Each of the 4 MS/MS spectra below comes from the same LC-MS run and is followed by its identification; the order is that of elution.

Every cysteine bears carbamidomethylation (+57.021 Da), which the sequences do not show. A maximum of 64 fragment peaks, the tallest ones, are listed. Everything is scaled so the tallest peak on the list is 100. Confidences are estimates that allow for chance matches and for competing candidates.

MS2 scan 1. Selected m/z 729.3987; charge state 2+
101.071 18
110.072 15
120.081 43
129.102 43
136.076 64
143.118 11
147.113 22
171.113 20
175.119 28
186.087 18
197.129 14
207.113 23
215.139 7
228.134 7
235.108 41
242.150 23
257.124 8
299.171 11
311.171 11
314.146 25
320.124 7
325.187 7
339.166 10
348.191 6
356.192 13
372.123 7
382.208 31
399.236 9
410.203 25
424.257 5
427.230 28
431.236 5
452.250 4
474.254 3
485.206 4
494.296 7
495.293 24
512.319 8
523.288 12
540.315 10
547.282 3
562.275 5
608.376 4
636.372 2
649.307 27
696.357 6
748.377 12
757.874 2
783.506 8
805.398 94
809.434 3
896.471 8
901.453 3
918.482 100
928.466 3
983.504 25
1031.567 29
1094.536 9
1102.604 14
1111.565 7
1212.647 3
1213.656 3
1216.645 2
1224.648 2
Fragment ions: 562.275 is y5 | 649.307 is y6 | 748.377 is y7 | 805.398 is y8 | 918.482 is y9 | 1031.567 is y10 | 1102.604 is y11 | 1216.645 is y12 | 171.113 is b2 | 242.150 is b3 | 356.192 is b4 | 427.230 is b5 | 540.315 is b6 | 901.453 is y9-NH3 | 339.166 is b4-NH3 | 410.203 is b5-NH3 | 523.288 is b6-NH3 | 636.372 is b7-NH3 | 143.118 is a2 | 186.087 is int(AN) | 101.071 is immonium Q
Top candidate: LGANAILGVSLACAQ
Est. probability: 0.90

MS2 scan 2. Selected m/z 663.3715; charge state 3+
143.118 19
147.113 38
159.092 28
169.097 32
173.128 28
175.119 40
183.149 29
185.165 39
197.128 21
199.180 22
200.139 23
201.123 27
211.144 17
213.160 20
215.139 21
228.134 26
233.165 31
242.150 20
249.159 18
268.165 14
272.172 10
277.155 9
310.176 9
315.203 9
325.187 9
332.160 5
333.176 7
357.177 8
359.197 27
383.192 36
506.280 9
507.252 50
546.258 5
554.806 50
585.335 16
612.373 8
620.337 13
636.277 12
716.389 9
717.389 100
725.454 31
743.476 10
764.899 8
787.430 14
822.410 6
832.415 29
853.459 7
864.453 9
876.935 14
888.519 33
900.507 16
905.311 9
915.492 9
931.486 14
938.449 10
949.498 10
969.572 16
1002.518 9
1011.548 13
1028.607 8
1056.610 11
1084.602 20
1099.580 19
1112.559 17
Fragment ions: 175.119 is y1 | 507.252 is y5 | 620.337 is y6 | 717.389 is y7 | 359.197 is y7²⁺ | 832.415 is y8 | 931.486 is y9 | 1002.518 is y10 | 1099.580 is y11 | 612.373 is b6 | 725.454 is b7 | 888.519 is b8 | 1056.610 is b10 | 764.899 is y15-NH3²⁺ | 864.453 is y17-H2O²⁺ | 1028.607 is a10 | 268.165 is int(PAV) | 332.160 is int(YPA) | 383.192 is int(PAVD)
Top candidate: KIAELGIYPAVDPLGSTSR as its M+1 isotope
Est. probability: 0.99

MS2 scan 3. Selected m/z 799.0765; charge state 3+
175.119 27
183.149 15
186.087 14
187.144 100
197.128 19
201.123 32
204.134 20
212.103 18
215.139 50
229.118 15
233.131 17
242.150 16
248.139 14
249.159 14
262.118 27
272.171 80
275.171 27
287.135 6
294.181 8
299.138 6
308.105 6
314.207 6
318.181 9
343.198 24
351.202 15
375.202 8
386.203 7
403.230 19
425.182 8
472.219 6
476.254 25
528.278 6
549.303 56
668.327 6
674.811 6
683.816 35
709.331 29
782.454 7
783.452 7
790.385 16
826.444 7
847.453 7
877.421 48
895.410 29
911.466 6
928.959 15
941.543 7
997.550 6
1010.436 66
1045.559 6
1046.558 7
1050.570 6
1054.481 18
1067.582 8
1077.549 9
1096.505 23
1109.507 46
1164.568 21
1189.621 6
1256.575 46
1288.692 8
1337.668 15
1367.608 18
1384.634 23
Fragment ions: 204.134 is y2 | 275.171 is y3 | 403.230 is y4 | 790.385 is y7 | 877.421 is y8 | 1164.568 is y11 | 186.087 is b2 | 287.135 is b3 | 472.219 is b5 | 826.444 is b8 | 1067.582 is b11 | 386.203 is y4-NH3
Top candidate: GQTGQQLLLGAYSSLSCQVQAGK as its M+1 isotope
Est. probability: 0.99

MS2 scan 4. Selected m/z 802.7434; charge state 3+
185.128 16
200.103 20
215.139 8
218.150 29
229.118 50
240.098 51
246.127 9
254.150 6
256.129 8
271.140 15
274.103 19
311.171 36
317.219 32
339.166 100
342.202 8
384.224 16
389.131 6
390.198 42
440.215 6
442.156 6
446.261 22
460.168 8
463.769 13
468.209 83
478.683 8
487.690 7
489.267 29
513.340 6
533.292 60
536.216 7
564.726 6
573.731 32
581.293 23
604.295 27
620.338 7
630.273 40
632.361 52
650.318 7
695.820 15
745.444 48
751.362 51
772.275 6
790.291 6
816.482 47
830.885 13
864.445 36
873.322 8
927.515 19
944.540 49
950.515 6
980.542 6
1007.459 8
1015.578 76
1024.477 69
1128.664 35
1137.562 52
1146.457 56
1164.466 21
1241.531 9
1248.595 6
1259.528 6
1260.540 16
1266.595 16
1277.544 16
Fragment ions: 317.219 is y3 | 446.261 is y4 | 533.292 is y5 | 632.361 is y6 | 745.444 is y7 | 816.482 is y8 | 944.540 is y9 | 1015.578 is y10 | 1128.664 is y11 | 274.103 is b3 | 389.131 is b4 | 460.168 is b5 | 790.291 is b9 | 1164.466 is b13 | 1277.544 is b14 | 927.515 is y9-NH3 | 463.769 is y9-H2O²⁺ | 442.156 is b5-H2O | 772.275 is b9-H2O | 873.322 is b10-H2O | 1146.457 is b13-H2O | 1259.528 is b14-H2O | 271.140 is int(AQA) | 384.224 is int(LAQA) | 1260.540 is b14-H2O iso1
Top candidate: TGDDAGDGTTTATILAQAIVSEGLK as its M+1 isotope
Est. probability: 0.99

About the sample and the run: Digestion protease: trypsin. Note that the instrument was Q Exactive HF.